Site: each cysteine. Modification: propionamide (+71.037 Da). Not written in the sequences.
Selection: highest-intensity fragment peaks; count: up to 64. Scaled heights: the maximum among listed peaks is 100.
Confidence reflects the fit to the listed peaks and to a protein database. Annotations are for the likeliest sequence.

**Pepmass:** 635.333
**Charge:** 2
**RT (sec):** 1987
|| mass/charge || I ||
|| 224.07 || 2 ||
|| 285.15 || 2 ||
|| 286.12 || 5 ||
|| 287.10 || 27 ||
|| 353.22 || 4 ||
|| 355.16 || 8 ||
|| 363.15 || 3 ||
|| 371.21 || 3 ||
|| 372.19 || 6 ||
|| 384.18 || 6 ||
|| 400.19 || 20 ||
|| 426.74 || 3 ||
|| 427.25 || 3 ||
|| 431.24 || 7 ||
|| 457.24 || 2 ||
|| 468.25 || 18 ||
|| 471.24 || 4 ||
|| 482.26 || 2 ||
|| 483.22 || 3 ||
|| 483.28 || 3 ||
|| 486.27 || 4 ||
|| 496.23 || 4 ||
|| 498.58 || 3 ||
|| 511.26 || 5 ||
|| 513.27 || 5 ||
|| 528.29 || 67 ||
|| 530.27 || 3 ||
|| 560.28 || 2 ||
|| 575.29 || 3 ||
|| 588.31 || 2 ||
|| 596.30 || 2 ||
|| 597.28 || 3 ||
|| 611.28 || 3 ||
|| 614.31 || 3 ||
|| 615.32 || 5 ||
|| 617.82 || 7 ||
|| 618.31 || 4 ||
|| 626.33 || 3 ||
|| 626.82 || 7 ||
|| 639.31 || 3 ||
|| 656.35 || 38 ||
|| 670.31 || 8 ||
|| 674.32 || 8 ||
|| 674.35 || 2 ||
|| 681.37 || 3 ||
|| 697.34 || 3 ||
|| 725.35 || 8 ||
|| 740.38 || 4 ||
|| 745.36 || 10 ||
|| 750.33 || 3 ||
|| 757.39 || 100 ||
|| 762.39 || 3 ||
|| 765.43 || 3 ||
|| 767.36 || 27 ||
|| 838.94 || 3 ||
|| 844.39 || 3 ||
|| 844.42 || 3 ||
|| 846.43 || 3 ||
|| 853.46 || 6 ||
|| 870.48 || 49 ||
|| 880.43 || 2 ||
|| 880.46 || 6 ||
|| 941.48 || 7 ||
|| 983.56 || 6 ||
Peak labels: 431.24 -> y4 | 528.29 -> y5 +P | 656.35 -> y6 +Q | 757.39 -> y7 +T | 870.48 -> y8 +L | 983.56 -> y9 +L | 287.10 -> b3 +DGN | 400.19 -> b4 +L | 513.27 -> b5 +L | 614.31 -> b6 +T | 511.26 -> y5-NH3 | 639.31 -> y6-NH3 | 426.74 -> y8-H2O^2 | 483.28 -> y9-H2O^2 | 496.23 -> b5-NH3 | 596.30 -> b6-H2O | 597.28 -> b6-NH3 | 725.35 -> b7-NH3 | 372.19 -> a4 | 626.33 -> parent-H2O^2 | 626.82 -> parent-NH3^2 | 384.18 -> int(TQPG)
Ranked matches:
1. DGNLLTQPGQAR, probability 99%
Modifications: none; Calculated monoisotopic mass: 1268.6473 Da; Bonds covered: 6 of 11; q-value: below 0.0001; From protein: Tubulin-specific chaperone D (TBCD, Q9BTW9); Protein positions: 171-182; Organism: Homo sapiens; Precursor neutral mass: 1268.651 Da; Peptide ends: one end was not made by the enzyme; Order taken from the database: D1-N3, G9-R12

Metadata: Taxonomy: Homo sapiens. Recorded for this sample: material: cerebral cortex; clinical group: chronic traumatic encephalopathy; extract: sarkosyl-insoluble fraction. Enzyme: trypsin. The experiment used timsTOF Pro as its mass spectrometer.